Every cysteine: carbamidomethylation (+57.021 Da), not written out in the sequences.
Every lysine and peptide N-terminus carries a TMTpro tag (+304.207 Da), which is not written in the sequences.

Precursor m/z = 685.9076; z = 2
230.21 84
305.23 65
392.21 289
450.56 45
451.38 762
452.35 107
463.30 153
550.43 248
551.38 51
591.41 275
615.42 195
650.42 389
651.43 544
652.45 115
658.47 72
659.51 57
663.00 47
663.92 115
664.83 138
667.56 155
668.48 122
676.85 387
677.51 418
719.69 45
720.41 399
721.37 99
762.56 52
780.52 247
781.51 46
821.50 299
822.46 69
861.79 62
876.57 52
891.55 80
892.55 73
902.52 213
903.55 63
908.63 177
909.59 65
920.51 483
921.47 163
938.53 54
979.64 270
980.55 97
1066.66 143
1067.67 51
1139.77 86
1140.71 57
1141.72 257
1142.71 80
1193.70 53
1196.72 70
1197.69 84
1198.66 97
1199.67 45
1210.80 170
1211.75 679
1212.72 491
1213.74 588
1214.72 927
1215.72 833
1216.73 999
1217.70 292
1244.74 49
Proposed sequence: SAQETVK
Confidence: almost certain
Chemical formula: C47[13C]14H105N11[15N]4O19
Monoisotopic mass: 1369.8062 Da
Cleavages seen: 6 of 6
Residues the ladder does not order: none
Ions assigned:
230.21 84 unassigned
305.23 65 unassigned
392.21 289 b1
450.56 45 unassigned
451.38 762 y1
452.35 107 y1 M+1
463.30 153 b2
550.43 248 y2
551.38 51 y2 M+1
591.41 275 b3
615.42 195 unassigned
650.42 389 unassigned
651.43 544 y3
652.45 115 y3 M+1
658.47 72 unassigned
659.51 57 unassigned
663.00 47 unassigned
663.92 115 unassigned
664.83 138 unassigned
667.56 155 unassigned
668.48 122 unassigned
676.85 387 precursor-18^2
677.51 418 unassigned
719.69 45 unassigned
720.41 399 b4
721.37 99 b4 M+1
762.56 52 y4-18
780.52 247 y4
781.51 46 y4 M+1
821.50 299 b5
822.46 69 b5 M+1
861.79 62 unassigned
876.57 52 unassigned
891.55 80 y5-17
892.55 73 unassigned
902.52 213 b6-18
903.55 63 unassigned
908.63 177 y5
909.59 65 y5 M+1
920.51 483 b6
921.47 163 b6 M+1
938.53 54 unassigned
979.64 270 y6
980.55 97 y6 M+1
1066.66 143 unassigned
1067.67 51 unassigned
1139.77 86 unassigned
1140.71 57 unassigned
1141.72 257 unassigned
1142.71 80 unassigned
1193.70 53 unassigned
1196.72 70 unassigned
1197.69 84 unassigned
1198.66 97 unassigned
1199.67 45 unassigned
1210.80 170 unassigned
1211.75 679 unassigned
1212.72 491 unassigned
1213.74 588 unassigned
1214.72 927 unassigned
1215.72 833 unassigned
1216.73 999 unassigned
1217.70 292 unassigned
1244.74 49 unassigned

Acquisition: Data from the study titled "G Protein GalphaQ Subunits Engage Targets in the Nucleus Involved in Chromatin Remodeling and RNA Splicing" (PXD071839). Sampled organism(s): Homo sapiens. Recorded for this sample: strain: HEK293A; material: cells; extract: streptavidin pulldown of biotinylated proteins; multiplexed conditions: Galphaq(Q209L)-TurboID, Galphaq(wild type)-TurboID, TurboID-CaaX control. Cleaved with trypsin. How were the spectra acquired? On Orbitrap Fusion, using CID. Fragment masses are of low resolution, good to about 0.5 m/z.